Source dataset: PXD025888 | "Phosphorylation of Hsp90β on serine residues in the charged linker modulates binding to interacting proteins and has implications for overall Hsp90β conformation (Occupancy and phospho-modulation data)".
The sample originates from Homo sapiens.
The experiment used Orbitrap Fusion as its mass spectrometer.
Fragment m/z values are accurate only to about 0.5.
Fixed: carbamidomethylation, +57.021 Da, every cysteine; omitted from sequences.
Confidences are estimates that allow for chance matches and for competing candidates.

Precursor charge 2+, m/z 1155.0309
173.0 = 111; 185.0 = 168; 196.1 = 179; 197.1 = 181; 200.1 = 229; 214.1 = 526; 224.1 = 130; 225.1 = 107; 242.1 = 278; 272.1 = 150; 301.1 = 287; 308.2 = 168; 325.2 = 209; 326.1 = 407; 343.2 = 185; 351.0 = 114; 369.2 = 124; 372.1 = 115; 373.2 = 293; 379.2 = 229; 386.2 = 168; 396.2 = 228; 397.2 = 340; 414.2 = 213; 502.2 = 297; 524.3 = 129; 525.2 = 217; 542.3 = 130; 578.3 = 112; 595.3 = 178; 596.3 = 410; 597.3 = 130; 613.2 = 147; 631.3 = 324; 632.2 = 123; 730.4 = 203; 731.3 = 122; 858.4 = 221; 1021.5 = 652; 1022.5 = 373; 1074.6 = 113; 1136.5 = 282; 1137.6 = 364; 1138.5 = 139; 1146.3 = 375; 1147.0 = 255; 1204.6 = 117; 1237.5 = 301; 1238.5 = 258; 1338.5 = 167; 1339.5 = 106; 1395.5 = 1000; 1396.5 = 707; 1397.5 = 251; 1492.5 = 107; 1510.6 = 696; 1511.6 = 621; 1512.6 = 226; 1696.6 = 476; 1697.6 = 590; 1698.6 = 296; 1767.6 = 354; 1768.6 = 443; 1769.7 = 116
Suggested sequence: QITAQAWDGTTDYQVEETSR[Label:13C(6)15N(4)] - high
Modifications: a heavy SILAC label on R20; Formula: C91[13C]6H147N23[15N]4O38; Monoisotopic mass: 2308.0483 Da; Bond coverage: 18 of 19; Source protein: 17S U2 SnRNP complex component HTATSF1 (HTATSF1, O43719); Taxon: Homo sapiens; Observed mass: 2308.047 Da; Order taken from the database: Q1-I2
Peak assignments: 185.0 is y1, 214.1 is a2, 224.1 is b2-H2O, 242.1 is b2, 272.1 is y2, 325.2 is b3-H2O, 326.1 is b3-NH3, 343.2 is b3, 373.2 is y3, 386.2 is a4, 396.2 is b4-H2O, 397.2 is b4-NH3, 414.2 is b4, 502.2 is y4, 524.3 is b5-H2O, 525.2 is b5-NH3, 542.3 is b5, 595.3 is b6-H2O, 596.3 is b6-NH3, 597.3 is b6-NH3 isotope, 613.2 is b6, 631.3 is y5, 632.2 is y5 isotope, 730.4 is y6, 731.3 is y6 isotope, 858.4 is y7, 1021.5 is y8, 1022.5 is y8 isotope, 1136.5 is y9, 1146.3 is precursor-H2O^2+, 1147.0 is precursor-NH3^2+, 1237.5 is y10, 1238.5 is y10 isotope, 1338.5 is y11, 1339.5 is y11 isotope, 1395.5 is y12, 1396.5 is y12 isotope, 1492.5 is y13-H2O, 1510.6 is y13, 1511.6 is y13 isotope, 1696.6 is y14, 1697.6 is y14 isotope, 1767.6 is y15, 1768.6 is y15 isotope